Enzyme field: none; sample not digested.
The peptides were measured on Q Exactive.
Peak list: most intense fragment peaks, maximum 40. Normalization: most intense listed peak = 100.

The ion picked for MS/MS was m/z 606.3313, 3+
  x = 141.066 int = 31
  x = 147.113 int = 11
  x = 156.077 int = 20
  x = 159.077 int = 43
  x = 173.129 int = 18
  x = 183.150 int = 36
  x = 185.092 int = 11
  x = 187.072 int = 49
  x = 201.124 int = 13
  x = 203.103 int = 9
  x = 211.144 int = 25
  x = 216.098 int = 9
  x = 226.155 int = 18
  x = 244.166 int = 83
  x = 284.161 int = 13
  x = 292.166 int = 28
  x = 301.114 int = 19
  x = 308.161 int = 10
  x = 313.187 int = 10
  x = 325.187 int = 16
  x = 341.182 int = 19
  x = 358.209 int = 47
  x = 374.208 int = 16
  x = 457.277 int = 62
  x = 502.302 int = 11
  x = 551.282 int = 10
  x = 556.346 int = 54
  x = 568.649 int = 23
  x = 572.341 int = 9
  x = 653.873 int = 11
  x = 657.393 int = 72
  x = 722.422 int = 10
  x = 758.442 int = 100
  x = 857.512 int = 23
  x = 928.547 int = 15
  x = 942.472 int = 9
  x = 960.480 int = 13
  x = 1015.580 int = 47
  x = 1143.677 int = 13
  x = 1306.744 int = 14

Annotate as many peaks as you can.
147.113 [y1] | 244.166 [y2] | 358.209 [y3] | 457.277 [y4] | 556.346 [y5] | 657.393 [y6] | 758.442 [y7] | 857.512 [y8] | 928.547 [y9] | 1015.580 [y10] | 1143.677 [y11] | 572.341 [y11++] | 1306.744 [y12] | 653.873 [y12++] | 187.072 [b2] | 301.114 [b3] | 960.480 [b9] | 226.155 [y2-H2O] | 341.182 [y3-NH3] | 942.472 [b9-H2O] | 159.077 [a2] | 173.129 [int(VT-CO)] | 183.150 [int(PI-CO)] | 185.092 [int(TT-H2O)] | 201.124 [int(VT)] | 203.103 [int(TT)] | 211.144 [int(PI)] | 292.166 [int(YK)] | 313.187 [int(VVN)] | 325.187 [int(NPI)] | 374.208 [int(PIY)] | 502.302 [int(PIYK)]

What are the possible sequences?
GENPIYKSAVTTVVNPK - 99%

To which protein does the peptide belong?
Integrin beta-1 (Itgb1, P09055, Mus musculus), residues 778 to 794.